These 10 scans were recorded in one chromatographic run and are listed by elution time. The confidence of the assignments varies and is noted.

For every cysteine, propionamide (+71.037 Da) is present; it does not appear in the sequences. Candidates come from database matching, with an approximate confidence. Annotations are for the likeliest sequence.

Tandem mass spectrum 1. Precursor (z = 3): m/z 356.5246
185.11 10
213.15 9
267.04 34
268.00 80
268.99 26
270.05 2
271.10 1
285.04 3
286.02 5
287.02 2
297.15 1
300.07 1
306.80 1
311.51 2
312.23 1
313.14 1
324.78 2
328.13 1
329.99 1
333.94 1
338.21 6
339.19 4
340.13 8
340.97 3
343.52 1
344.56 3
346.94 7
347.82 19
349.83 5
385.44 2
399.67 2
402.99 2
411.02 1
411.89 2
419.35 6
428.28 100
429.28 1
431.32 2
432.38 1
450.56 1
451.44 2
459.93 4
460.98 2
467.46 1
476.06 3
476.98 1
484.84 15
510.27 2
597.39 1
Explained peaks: a2 (185.11), b2 (213.15), y8(3+) (267.04), y9(2+) (428.28), y10(2+) (484.84)
Sequence: VLGSVADHGGR 70% or something else 30%
Observed mass: 1066.552 Da

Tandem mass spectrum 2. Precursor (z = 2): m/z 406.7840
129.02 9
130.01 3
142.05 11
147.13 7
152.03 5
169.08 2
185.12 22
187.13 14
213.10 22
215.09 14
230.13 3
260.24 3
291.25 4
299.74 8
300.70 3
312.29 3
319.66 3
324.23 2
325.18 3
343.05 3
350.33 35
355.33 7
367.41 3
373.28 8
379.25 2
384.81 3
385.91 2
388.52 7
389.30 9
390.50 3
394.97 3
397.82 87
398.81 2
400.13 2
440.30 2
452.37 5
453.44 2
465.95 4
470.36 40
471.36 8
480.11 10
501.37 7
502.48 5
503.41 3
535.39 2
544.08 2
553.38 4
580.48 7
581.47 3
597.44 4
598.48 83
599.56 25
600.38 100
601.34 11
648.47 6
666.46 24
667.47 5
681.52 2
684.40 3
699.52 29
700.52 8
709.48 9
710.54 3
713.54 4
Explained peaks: y1-H2O (129.02), y1 (147.13), a2 (187.13), b2 (215.09), y2 (260.24), y5(2+) (299.74), b3-H2O (325.18), y6(2+) (350.33), y3-H2O (355.33), y3 (373.28), p-H2O(2+) (397.82), b4 (440.30), y4-H2O (452.37), y4 (470.36), y4+i (471.36), b5-H2O (535.39), b5 (553.38), y5-H2O (580.48), y5 (598.48), y5+i (599.56), b6-H2O (648.47), b6 (666.46), b6+i (667.47), y6-H2O (681.52), y6 (699.52), y6+i (700.52)
Sequence: LTKPLIK 95%
Modified residues: none; Monoisotopic mass: 811.5531 Da; Explained intensity: 60%; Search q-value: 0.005; Observed mass: 811.553 Da

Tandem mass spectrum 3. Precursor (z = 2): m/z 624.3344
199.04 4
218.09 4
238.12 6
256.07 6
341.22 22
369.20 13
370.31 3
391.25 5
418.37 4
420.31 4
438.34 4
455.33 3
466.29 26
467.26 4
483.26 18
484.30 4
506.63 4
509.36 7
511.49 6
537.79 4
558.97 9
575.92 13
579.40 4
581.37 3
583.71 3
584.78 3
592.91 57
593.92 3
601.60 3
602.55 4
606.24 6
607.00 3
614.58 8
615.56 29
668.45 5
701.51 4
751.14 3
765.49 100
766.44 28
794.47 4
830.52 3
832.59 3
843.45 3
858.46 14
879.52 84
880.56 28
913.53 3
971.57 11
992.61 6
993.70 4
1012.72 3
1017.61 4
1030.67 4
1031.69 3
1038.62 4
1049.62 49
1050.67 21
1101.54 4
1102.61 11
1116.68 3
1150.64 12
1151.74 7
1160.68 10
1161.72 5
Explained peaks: y2 (218.09), b3 (341.22), y4 (418.37), p-H2O(2+) (615.56), b8 (830.52), b10 (1030.67), b10+i (1031.69), y11-NH3 (1102.61)
Sequence: KDPFLAASEAAK 30% or something else 70%
Observed mass: 1246.654 Da

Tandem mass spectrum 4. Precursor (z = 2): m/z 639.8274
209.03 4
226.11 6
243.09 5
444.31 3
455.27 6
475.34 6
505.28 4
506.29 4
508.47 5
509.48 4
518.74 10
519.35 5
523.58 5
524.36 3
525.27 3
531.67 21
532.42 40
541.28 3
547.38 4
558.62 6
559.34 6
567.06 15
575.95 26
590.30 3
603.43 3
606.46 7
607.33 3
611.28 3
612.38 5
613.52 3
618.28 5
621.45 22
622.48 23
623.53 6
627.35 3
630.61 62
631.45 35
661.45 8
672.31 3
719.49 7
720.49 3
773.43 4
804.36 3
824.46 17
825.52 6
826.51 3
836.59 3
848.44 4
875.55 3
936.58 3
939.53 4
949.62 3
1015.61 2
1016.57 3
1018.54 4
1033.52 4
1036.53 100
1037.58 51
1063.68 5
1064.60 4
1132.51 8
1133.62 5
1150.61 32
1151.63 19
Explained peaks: no ion series assigned
Sequence: not identified
Observed mass: 1277.640 Da

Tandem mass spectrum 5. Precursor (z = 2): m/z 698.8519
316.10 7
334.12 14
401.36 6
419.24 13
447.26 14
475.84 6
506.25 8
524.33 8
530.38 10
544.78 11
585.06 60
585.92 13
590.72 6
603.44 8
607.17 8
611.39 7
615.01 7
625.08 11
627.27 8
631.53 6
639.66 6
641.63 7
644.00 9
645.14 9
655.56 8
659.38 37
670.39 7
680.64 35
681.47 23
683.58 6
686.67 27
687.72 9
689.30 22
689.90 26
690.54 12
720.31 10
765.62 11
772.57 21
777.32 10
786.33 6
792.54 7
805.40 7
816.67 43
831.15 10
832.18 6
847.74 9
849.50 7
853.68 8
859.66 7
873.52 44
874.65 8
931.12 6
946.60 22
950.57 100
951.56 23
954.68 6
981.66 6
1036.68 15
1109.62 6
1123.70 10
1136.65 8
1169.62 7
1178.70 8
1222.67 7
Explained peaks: y3 (401.36), b5-H2O (506.25), b5 (524.33), y4 (530.38), b6-H2O (607.17), y11(2+) (655.56), y5 (659.38), p-H2O(2+) (689.90), b7-H2O (720.31), y6 (772.57), b8-H2O (849.50), y7 (873.52), y7+i (874.65), y8 (1036.68), b10 (1109.62), y9 (1123.70), b11 (1222.67)
Sequence: SGESYTIEELIR 99%
Modified residues: none; Monoisotopic mass: 1395.6882 Da; Explained intensity: 26%; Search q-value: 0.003; Observed mass: 1395.689 Da

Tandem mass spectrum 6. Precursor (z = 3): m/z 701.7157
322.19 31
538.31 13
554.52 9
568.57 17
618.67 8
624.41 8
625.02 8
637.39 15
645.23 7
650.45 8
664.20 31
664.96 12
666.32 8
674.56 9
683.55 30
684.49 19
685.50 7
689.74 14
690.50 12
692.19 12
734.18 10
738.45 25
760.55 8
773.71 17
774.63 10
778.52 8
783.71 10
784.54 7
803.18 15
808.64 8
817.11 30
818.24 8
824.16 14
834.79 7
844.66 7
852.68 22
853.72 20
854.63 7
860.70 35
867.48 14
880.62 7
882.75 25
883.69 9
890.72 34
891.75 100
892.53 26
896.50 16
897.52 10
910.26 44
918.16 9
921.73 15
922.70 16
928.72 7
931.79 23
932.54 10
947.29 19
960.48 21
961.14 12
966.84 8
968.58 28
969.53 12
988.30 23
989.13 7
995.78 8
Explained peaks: no ion series assigned
Sequence: none found
Observed mass: 2102.125 Da

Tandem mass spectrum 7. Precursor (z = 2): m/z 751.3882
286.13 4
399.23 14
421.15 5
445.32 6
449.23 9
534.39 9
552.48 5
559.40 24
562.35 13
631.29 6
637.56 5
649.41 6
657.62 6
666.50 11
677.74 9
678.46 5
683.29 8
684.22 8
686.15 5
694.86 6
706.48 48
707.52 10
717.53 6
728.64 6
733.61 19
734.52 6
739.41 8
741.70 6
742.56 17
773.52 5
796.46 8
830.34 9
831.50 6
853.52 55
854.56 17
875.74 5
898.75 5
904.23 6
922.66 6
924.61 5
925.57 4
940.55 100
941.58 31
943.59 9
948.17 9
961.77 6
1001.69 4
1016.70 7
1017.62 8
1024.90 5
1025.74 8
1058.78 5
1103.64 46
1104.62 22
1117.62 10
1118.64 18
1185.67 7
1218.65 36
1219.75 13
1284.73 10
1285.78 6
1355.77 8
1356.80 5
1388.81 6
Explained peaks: no ion series assigned
Sequence: no confident match
Observed mass: 1500.762 Da

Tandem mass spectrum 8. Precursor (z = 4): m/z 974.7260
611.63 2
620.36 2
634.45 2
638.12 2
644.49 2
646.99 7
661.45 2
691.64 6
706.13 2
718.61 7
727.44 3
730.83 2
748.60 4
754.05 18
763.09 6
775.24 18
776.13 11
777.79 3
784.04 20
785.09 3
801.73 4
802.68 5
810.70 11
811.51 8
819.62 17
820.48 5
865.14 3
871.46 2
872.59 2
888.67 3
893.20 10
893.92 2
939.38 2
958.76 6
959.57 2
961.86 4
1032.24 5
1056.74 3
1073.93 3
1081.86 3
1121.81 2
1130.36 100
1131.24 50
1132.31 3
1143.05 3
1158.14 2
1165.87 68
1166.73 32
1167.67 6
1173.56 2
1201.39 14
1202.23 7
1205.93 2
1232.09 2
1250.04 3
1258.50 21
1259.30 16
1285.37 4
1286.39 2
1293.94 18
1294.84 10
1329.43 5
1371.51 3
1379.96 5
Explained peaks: no ion series assigned
Sequence: not identified
Observed mass: 3894.875 Da

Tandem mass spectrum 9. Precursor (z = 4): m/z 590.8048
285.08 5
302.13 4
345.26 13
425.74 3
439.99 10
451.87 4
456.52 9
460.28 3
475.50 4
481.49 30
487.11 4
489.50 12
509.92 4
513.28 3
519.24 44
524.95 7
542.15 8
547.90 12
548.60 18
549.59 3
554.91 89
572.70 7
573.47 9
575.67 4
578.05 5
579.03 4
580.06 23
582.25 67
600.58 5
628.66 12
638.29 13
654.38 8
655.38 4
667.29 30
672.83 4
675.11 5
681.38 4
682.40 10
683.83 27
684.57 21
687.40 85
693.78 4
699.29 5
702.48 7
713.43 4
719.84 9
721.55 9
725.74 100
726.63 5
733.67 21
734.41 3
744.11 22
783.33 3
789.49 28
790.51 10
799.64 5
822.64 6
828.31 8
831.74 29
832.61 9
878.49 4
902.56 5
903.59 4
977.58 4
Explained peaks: b2 (302.13), y3 (345.26), y12(3+) (456.52), y4 (460.28), y13(3+) (489.50), y15(3+) (554.91), y17(3+) (638.29), y12(2+) (683.83), y18(3+) (687.40), b5 (699.29), y6 (702.48), y19(3+) (725.74), y13(2+) (733.67), y7 (789.49), y7+i (790.51), y15(2+) (831.74), y8 (902.56), y8+i (903.59)
Sequence: WDFLHPVVPTEHLSIEDLGR 95%
Modified residues: none; Monoisotopic mass: 2359.1961 Da; Explained intensity: 49%; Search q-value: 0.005; Observed mass: 2359.190 Da

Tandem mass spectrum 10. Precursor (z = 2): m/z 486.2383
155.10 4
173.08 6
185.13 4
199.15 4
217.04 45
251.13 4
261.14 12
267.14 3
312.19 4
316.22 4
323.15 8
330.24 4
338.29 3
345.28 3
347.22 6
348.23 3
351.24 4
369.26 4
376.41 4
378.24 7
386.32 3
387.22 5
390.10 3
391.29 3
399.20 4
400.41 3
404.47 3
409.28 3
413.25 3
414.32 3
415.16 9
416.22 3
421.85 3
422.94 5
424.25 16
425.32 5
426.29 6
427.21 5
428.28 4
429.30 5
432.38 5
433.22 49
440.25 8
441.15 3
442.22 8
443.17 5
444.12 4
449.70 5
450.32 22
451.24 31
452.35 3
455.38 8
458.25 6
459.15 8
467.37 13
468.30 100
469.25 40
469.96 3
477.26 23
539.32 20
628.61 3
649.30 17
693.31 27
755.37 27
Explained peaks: no ion series assigned
Sequence: unassigned
Observed mass: 970.462 Da

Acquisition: Experimental condition: run type: fraction series; organism: Methanosaeta and Candidatus Velamenicoccus archaeovorus (enrichment culture); material: cells; medium: methanogenic medium with limonene as carbon source; extract: 10 000 S pellet (10kS cells); fraction: gel slice 04. The protease here was trypsin. The instrument was LTQ Orbitrap Velos, and the fragmentation method was CID. Fragment tolerance: 0.5 m/z.